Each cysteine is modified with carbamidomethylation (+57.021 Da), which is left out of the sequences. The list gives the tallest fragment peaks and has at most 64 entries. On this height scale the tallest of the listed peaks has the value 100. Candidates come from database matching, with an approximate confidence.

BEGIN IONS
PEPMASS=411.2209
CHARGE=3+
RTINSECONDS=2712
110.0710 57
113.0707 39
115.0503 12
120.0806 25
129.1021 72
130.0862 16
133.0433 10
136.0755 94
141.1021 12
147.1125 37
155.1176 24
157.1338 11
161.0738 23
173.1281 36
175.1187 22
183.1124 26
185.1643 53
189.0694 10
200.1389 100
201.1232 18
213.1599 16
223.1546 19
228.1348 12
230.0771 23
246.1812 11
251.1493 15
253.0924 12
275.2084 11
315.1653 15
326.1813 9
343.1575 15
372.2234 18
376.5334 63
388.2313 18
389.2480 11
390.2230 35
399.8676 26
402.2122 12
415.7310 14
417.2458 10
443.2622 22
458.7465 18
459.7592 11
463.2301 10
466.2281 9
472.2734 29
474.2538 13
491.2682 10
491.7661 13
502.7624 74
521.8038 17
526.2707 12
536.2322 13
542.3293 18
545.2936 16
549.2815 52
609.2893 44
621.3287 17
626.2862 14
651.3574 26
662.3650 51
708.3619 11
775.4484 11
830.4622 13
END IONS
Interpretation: NIGGDILCNKK
How sure: almost certain
Mods: only the fixed ones
Error: +1.5 ppm
Bond coverage: 8 of 10
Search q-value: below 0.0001
Neutral mass: 1230.641 Da
Fragment assignments: 129.1021 (y1-H2O), 130.0862 (y1-NH3), 133.0433 (imm C(cam)), 147.1125 (y1), 200.1389 (a2), 228.1348 (b2), 230.0771 (GGD internal), 275.2084 (y2), 372.2234 (y3-NH3), 388.2313 (y6++), 389.2480 (y3), 474.2538 (y8++), 502.7624 (y9++), 549.2815 (y4), 662.3650 (y5), 775.4484 (y6)

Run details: Digestion enzyme: trypsin. The instrument was Orbitrap Exploris 480, and the fragmentation method was HCD.